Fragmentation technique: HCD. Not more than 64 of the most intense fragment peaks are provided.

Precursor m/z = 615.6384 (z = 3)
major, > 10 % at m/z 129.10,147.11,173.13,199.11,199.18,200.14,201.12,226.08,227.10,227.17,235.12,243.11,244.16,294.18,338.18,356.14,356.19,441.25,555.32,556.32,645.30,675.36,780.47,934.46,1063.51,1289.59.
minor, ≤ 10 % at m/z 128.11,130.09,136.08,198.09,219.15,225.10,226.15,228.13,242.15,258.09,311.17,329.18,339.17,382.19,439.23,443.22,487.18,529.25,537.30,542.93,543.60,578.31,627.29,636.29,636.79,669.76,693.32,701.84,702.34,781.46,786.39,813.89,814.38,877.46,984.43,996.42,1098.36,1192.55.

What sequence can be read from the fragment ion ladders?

Converting the precursor at m/z 615.6384 (3+) to neutral mass gives 1843.893 Da.

y ions read from the C-terminal end; the starting point is water plus a proton (19.018):
y1 147.11: +128.09 = K
y2 294.18: +147.07 = F
y3 441.25: +147.07 = F
y4 578.31: +137.06 = H
y5 675.36: +97.05 = P
y7 934.46: +259.10 = tentatively C(+57.02) + V, or M + Q, order unknown
y8 1063.51: +129.05 = E
y9 1192.55: +129.04 = E
y10 1289.59: +97.04 = P
Between the last y ion and the whole peptide (MH+): 555.31 = a gap of unknown composition

b ladder as read from the N-terminus, with a proton (1.007) as the base:
b2 201.12: +200.11 = tentatively L/I + S, or T + V, order unknown
b3 329.18: +128.06 = Q
b4 443.22: +114.04 = N

Across the two ladders, b 443.22 to the complement of y 1289.59: 113.10 = L/I

From these steps alone: (200.11 Da)QNLPEE(259.10 Da)PHFFK. L is written for L/I.

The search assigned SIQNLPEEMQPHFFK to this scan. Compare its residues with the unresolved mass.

- SI: calculated 200.116, observed 200.11
- MQ: calculated 259.099, observed 259.10
Total: 1843.893 Da calculated, 1843.893 Da from the precursor.

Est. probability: 99%
Fragment matches: 147.11 -> y1, 294.18 -> y2, 441.25 -> y3, 578.31 -> y4, 675.36 -> y5, 338.18 -> y5^2+, 934.46 -> y7, 1063.51 -> y8, 1192.55 -> y9, 1289.59 -> y10, 645.30 -> y10^2+, 701.84 -> y11^2+, 201.12 -> b2, 329.18 -> b3, 443.22 -> b4, 129.10 -> y1-H2O, 130.09 -> y1-NH3, 786.39 -> y6-NH3, 636.29 -> y10-H2O^2+, 636.79 -> y10-NH3^2+, 813.89 -> y13-H2O^2+, 814.38 -> y13-NH3^2+, 311.17 -> b3-H2O, 173.13 -> a2, 199.11 -> internal-PE-CO, 200.14 -> internal-NL-CO, 227.10 -> internal-PE, 228.13 -> internal-NL, 235.12 -> internal-PH, 242.15 -> internal-IQ, 243.11 -> internal-QN, 356.14 -> internal-PEE, 356.19 -> internal-IQN, 382.19 -> internal-PHF, 487.18 -> internal-PEEM, 529.25 -> internal-PHFF, 702.34 -> y11^2+ 13C